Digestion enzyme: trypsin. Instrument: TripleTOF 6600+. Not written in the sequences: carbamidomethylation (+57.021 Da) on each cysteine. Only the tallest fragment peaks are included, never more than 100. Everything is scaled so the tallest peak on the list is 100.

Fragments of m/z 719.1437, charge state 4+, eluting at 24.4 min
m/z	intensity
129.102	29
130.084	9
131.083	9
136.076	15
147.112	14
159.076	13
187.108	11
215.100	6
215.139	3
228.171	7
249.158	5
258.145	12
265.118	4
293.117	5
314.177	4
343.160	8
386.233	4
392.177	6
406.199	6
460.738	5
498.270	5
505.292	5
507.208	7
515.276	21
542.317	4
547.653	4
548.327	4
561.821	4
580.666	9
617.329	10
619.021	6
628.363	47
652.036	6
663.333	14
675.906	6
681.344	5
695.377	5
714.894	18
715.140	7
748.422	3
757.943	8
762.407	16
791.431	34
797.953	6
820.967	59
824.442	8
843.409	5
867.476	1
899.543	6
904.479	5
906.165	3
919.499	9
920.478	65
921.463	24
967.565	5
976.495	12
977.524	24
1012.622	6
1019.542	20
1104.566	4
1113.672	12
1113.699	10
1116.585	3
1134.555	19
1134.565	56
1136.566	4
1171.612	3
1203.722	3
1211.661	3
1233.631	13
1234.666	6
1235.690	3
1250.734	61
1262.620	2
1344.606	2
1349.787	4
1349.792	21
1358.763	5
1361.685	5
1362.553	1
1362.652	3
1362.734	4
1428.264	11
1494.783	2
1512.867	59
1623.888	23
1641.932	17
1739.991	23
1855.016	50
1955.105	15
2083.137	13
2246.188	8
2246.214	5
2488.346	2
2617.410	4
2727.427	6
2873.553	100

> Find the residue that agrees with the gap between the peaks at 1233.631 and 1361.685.
Delta = 128.054; match: glutamine (Q) (residue mass 128.059).

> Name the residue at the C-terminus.
Lysine, K.

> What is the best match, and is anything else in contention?
SAVKELYEVDVQYVHTLVRPNGTKK
Conf.: 0.99

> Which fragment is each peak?
m/z 129.102: y1-18
m/z 131.083: a2
m/z 136.076: imm. Y
m/z 147.112: y1
m/z 159.076: b2
m/z 187.108: internal VD-28
m/z 215.100: internal VD
m/z 215.139: internal TL
m/z 228.171: internal VK
m/z 258.145: b3
m/z 314.177: y6-17^2
m/z 343.160: internal DVQ
m/z 386.233: b4
m/z 406.199: internal ELY
m/z 460.738: b8^2
m/z 498.270: internal PNGTK
m/z 507.208: internal YEVD
m/z 515.276: b5
m/z 547.653: y14^3
m/z 548.327: y10-18^2
m/z 580.666: y15^3
m/z 617.329: b11^2
m/z 619.021: y16^3
m/z 628.363: b6
m/z 652.036: y17^3
m/z 681.344: b12^2
m/z 714.894: prec-17^4
m/z 715.140: prec-17^4 13C
m/z 748.422: y13-17^2
m/z 791.431: b7
m/z 820.967: y14^2
m/z 899.543: y8
m/z 919.499: y16-17^2
m/z 920.478: b8
m/z 1012.622: y9
m/z 1019.542: b9
m/z 1113.672: y10
m/z 1134.565: b10
m/z 1171.612: y20-17^2
m/z 1233.631: b11
m/z 1250.734: y11
m/z 1349.792: y12
m/z 1361.685: b12
m/z 1512.867: y13
m/z 1623.888: y14-17
m/z 1739.991: y15
m/z 1855.016: y16
m/z 2083.137: y18
m/z 2246.188: y19
m/z 2488.346: y21
m/z 2727.427: b24
m/z 2873.553: prec

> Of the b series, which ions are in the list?
b2, b3, b4, b5, b6, b7, b8, b9, b10, b11, b12 and b24.

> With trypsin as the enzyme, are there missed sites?
2, C-terminal to K4 and K24.

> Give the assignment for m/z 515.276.
m/z: 515.276 | Ion: b5 | Description: the first 5 residues (SAVKE), charge 1+